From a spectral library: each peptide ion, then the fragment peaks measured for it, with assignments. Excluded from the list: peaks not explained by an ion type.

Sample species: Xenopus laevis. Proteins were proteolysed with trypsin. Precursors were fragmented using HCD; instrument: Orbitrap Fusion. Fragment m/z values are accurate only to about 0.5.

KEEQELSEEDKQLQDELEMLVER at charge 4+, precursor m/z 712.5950
175.14 31 y1
304.09 30 y2
322.71 13 b5 2+
387.10 11 b3
403.18 80 y3
404.16 27 y3 13C
515.23 12 b4
516.25 76 y4
517.20 30 y4 13C
644.24 42 b5
647.29 94 y5
648.27 40 y5 13C
737.51 24 b12 2+
757.28 30 b6
776.36 100 y6
777.33 44 y6 13C
794.08 24 b13 2+
844.37 28 b7
858.01 26 b14 2+
889.45 44 y7
890.47 26 y7 13C
915.55 54 b15 2+
980.04 62 b16 2+
1036.63 23 b17 2+
1046.49 11 y17 2+
1101.21 24 b18 2+
1133.55 16 y9
1166.78 10 b19 2+ or y19 2+
1217.57 11 b10
How sure: near certain, 99%

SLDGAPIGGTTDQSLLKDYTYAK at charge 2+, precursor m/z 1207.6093
129.14 15 y1-H2O
147.03 10 y1
183.12 18 b2-H2O
218.27 10 y2
381.21 10 y3
416.11 10 a5
426.00 19 b5-H2O
444.25 9 b5
482.17 11 y4
541.23 6 b6
645.42 9 y5
760.29 17 y6
761.23 7 y6 13C
852.78 9 y15 2+
881.29 27 y16 2+
888.36 10 y7
986.26 100 y18 2+
1001.48 14 y8
1041.19 19 y20-H2O 2+
1050.27 35 y20 2+
1198.79 13 parent-H2O 2+
1329.62 7 y11
1330.69 7 y11 13C
1444.84 7 y12
1545.81 7 y13
1760.85 9 y16
1761.92 11 y16 13C
How sure: near certain, 99%